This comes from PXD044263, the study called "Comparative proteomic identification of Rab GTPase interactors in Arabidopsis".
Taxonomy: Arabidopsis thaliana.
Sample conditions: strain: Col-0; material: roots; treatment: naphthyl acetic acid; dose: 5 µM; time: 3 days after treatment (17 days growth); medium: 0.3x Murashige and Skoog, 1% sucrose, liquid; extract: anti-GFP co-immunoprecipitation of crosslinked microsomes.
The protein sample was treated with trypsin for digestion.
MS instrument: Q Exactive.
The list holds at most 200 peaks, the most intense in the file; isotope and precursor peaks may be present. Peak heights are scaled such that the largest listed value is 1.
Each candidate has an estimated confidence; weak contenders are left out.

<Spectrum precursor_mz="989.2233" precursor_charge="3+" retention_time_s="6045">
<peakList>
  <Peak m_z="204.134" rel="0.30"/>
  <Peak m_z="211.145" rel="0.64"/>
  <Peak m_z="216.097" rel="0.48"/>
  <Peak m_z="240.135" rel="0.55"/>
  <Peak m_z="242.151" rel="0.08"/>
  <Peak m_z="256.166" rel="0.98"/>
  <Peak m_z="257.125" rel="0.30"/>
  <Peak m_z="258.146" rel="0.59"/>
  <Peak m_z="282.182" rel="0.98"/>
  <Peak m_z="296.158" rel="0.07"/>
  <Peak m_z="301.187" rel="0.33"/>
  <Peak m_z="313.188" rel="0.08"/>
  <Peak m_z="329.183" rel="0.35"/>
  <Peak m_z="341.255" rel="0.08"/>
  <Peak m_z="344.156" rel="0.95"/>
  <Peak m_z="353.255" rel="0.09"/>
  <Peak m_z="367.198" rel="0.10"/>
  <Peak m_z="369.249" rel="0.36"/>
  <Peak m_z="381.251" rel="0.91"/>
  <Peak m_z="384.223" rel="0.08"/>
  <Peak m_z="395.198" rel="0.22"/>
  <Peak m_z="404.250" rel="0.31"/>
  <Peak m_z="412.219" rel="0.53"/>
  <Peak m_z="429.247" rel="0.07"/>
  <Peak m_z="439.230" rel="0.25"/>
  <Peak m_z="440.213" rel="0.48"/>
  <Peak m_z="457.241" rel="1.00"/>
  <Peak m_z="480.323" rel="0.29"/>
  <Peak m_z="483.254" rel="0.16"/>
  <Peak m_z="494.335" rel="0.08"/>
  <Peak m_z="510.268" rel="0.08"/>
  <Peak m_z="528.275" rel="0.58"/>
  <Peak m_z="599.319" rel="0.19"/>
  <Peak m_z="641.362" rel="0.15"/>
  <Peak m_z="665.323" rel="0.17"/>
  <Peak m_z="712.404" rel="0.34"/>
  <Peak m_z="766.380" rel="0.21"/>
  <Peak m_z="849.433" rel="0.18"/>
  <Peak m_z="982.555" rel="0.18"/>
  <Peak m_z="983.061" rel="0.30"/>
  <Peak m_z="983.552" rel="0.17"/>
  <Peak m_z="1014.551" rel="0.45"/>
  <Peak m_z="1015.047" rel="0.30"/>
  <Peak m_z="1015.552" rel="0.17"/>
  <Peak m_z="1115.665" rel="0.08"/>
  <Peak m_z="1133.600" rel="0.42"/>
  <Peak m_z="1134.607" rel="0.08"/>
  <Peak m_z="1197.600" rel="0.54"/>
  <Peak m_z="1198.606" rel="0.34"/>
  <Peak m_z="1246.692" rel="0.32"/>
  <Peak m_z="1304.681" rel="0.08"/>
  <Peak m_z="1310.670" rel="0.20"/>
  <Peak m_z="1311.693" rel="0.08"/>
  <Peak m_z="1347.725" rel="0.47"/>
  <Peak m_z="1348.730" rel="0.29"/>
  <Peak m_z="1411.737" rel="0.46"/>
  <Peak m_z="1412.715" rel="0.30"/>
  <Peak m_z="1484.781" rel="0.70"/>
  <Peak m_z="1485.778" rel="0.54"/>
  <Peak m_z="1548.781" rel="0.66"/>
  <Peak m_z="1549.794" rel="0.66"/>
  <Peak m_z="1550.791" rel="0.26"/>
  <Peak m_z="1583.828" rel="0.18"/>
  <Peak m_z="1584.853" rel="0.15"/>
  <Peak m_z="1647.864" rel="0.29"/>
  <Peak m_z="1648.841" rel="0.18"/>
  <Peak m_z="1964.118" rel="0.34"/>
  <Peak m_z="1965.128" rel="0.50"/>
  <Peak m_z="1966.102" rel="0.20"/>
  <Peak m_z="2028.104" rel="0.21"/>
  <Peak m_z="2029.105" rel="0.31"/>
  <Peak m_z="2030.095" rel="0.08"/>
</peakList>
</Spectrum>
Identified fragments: 204.134: y2 +GK, 404.250: y4 +SL, 665.323: y6 +NM[Oxidation], 766.380: y7 +T, 1197.600: y11, 1310.670: y12 +L, 1411.737: y13 +T, 1548.781: y14 +H, 1647.864: y15 +V, 2028.104: y19, 1014.551: y19++, 258.146: b3 +ISG, 329.183: b4 +A, 457.241: b5 +Q, 641.362: b7 +LA, 712.404: b8 +A, 1133.600: y11-CH4SO, 1347.725: y13-CH4SO, 1484.781: y14-CH4SO, 982.555: y19-CH4SO++, 1246.692: y24-NH3++, 240.135: b3-H2O, 439.230: b5-H2O, 440.213: b5-NH3, 301.187: a4, 429.247: a5, 216.097: SGA internal, 256.166: LAA internal, 257.125: GAQ internal, 282.182: PLA internal, 313.188: AQL internal, 344.156: SGAQ internal, 369.249: LAAI internal, 381.251: PLAV internal, 384.223: AQLA internal, 983.061: y19-CH4SO++ iso1, 1015.047: y19++ iso1, 1015.552: y19++ iso2, 1134.607: y11-CH4SO iso1, 1198.606: y11 iso1, 1348.730: y13-CH4SO iso1, 1485.778: y14-CH4SO iso1, 1549.794: y14 iso1, 1550.791: y14 iso2, 2029.105: y19 iso1, 2030.095: y19 iso2
Leading candidate: ISGAQLAAILPLAVVHTLGNLFTNM[Oxidation]SLGK (prob. 98%)
Formula: C134H225N35O38S
Calculated monoisotopic mass: 2964.6470 Da
Matched intensity: 77%
Observed mass: 2964.648 Da
Stretches of unproven order: I1-G3, L6-A7, P11-V14, G19-F22, N24-M25, S26-L27, G28-K29